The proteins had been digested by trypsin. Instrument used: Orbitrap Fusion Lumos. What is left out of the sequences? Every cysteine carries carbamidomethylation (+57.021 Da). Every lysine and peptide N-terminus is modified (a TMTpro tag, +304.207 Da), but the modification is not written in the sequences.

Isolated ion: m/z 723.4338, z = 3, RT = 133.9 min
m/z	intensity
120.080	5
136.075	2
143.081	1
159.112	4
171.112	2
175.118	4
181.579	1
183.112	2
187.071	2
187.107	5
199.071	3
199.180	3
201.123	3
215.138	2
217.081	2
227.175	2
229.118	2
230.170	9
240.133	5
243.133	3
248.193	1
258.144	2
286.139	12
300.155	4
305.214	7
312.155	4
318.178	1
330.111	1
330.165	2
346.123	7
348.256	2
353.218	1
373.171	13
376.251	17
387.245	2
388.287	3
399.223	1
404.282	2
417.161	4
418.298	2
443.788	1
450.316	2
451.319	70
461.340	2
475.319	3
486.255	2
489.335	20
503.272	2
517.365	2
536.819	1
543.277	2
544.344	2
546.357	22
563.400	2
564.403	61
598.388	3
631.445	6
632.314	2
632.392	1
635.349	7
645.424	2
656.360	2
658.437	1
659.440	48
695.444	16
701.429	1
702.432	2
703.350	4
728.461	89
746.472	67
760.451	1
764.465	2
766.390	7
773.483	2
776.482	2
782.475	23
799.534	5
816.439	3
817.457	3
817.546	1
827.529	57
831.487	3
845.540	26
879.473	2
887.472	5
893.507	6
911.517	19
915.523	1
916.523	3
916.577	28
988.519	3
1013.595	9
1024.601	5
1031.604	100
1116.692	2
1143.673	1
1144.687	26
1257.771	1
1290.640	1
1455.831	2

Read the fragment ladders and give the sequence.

At charge 3+, a precursor m/z of 723.4338 gives a neutral mass of 2167.280 Da.

y ions in order from the C-terminus, measured from water plus a proton (19.018):
y1 451.319: +432.301 = K(+304.21)
y2 564.403: +113.084 = L/I
y3 695.444: +131.041 = M
y4 782.475: +87.031 = S
y5 911.517: +129.042 = E
y6 1024.601: +113.084 = L/I
From the end of the y ladder to the whole peptide (MH+): 1143.69 = an unresolved gap

b series, N-terminal residue first, counted from a proton (1.007):
b1 376.251: +375.244 = A with the terminal +304.21
b2 489.335: +113.084 = L/I
b3 546.357: +57.022 = G
b4 659.440: +113.083 = L/I
b5 746.472: +87.032 = S
b6 845.540: +99.068 = V
b7 916.577: +71.037 = A
b8 1031.604: +115.027 = D
b9 1144.687: +113.083 = L/I
b10 1257.771: +113.084 = L/I

Record: peptide AIGLSVADLIESMLK, matched; mass 2167.278 Da, calculated. The masses do not tell L from I, so that choice is not read from the ladders.

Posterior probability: 0.99
Assigned peaks:
m/z 159.112: internal SV-CO
m/z 171.112: internal IG
m/z 183.112: internal LS-H2O
m/z 187.071: internal AD
m/z 187.107: internal SV
m/z 199.071: internal ES-H2O
m/z 199.180: internal LI-CO
m/z 201.123: internal LS
m/z 215.138: internal IE-CO
m/z 217.081: internal ES
m/z 227.175: internal LI
m/z 229.118: internal DL
m/z 240.133: internal GLS-H2O
m/z 243.133: internal IE
m/z 258.144: internal GLS
m/z 286.139: internal VAD
m/z 300.155: internal ADL
m/z 305.214: intact tag
m/z 312.155: internal IES-H2O
m/z 330.165: internal IES
m/z 348.256: a1
m/z 373.171: internal SVAD
m/z 376.251: b1
m/z 399.223: internal VADL
m/z 451.319: y1
m/z 461.340: a2
m/z 489.335: b2
m/z 546.357: b3
m/z 564.403: y2
m/z 631.445: a4
m/z 659.440: b4
m/z 695.444: y3
m/z 728.461: b5-H2O
m/z 746.472: b5
m/z 764.465: y4-H2O
m/z 782.475: y4
m/z 817.546: a6
m/z 827.529: b6-H2O
m/z 845.540: b6
m/z 893.507: y5-H2O
m/z 911.517: y5
m/z 916.577: b7
m/z 1013.595: b8-H2O
m/z 1024.601: y6
m/z 1031.604: b8
m/z 1116.692: a9
m/z 1144.687: b9
m/z 1257.771: b10
m/z 1455.831: b12-H2O